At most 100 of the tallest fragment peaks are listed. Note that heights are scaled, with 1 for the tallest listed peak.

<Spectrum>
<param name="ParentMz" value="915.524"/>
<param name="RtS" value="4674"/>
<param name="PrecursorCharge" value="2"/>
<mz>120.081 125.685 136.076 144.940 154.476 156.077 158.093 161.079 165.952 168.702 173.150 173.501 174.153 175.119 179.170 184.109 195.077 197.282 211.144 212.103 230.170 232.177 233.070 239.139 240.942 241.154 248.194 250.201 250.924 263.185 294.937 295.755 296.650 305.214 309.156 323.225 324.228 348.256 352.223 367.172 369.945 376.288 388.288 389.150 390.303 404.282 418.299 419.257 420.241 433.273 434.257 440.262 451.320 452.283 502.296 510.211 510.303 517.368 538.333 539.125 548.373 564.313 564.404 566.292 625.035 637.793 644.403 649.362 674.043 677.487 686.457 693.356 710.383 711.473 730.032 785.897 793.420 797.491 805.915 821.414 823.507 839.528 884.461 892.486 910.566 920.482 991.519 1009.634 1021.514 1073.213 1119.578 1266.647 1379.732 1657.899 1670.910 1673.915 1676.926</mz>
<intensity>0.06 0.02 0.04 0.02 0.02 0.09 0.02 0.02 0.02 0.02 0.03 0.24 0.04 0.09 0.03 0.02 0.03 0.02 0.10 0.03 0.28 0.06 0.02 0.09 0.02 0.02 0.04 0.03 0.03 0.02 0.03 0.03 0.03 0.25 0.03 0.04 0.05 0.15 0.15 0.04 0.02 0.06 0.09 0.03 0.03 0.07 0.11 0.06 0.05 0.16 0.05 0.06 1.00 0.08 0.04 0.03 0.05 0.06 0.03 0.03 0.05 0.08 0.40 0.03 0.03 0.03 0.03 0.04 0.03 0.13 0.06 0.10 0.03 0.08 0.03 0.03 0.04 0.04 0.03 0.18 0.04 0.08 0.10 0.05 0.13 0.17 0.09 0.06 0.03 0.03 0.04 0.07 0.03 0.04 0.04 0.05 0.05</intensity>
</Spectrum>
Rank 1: [TMTpro]-QMEQVAQFLK[TMTpro]
Reliability: 0.99
Not ruled out: nothing close
Calculated monoisotopic mass: 1829.0366 Da
Intensity explained: 44%
Cleavages seen: 9 of 9
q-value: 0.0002
Precursor neutral mass: 1829.033 Da
What each peak is: 120.081 imm. F | 305.214 cleaved tag | 389.150 internal MEQ | 433.273 b1 | 451.320 y1 | 564.313 b2 | 564.404 y2 | 693.356 b3 | 711.473 y3 | 793.420 a4 | 821.414 b4 | 839.528 y4 | 892.486 a5 | 910.566 y5 | 920.482 b5 | 991.519 b6 | 1009.634 y6 | 1119.578 b7 | 1266.647 b8 | 1379.732 b9

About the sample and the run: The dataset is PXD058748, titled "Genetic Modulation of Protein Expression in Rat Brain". Sample organism: Rattus norvegicus. Enzyme used for proteolysis: trypsin. Data were collected with HCD fragmentation on Orbitrap Fusion.